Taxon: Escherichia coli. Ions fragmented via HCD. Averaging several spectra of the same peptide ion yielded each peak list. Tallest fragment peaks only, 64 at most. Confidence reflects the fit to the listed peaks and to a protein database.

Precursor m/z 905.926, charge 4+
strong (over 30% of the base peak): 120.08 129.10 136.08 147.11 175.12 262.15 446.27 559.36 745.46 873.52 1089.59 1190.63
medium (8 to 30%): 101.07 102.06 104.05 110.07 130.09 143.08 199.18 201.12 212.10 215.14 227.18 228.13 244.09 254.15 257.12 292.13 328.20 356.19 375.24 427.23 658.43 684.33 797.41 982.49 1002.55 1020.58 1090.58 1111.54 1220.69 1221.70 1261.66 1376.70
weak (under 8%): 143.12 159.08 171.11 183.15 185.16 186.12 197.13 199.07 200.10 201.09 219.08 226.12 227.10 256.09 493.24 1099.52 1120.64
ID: AANVAQEINAEYGESMAYGFGADATSEQSVLALSR
Probability: 99%
Mods: none
Formula: C154H238N42O57S
Monoisotopic mass: 3619.6737 Da
Matched intensity: 78%
Cleavages seen: 21 of 34
Source protein: Sorbitol-6-phosphate 2-dehydrogenase (srlD, P05707)
Protein positions: 39-73
Order not fixed by the main ion series: Q6-E7, N9-A10, Y12-A22
Identified fragments: imm. Y (136.08), imm. F (120.08), y4 (446.27), y5 (559.36), y10 (1089.59), y7 (745.46), y8 (873.52), y2 (262.15), y1 (175.12), y11 (1190.63), y3 (375.24), b3 (257.12), b4 (356.19), y9 (1002.55), y6 (658.43), b8 (797.41), y10 M+1 (1090.58), b7 (684.33), b5 (427.23), b11 (1111.54), imm. M (104.05), b10 (982.49), a4 (328.20), y13 (1376.70), imm. E (102.06), imm. Q (101.07), int IN (228.13), b2 (143.08), int LS (201.12), int AYG (292.13), int GAD (244.09), y12 (1261.66), int AQ (200.10), int SM (219.08), int VA-CO (143.12), int AE (201.09), int VA (171.11)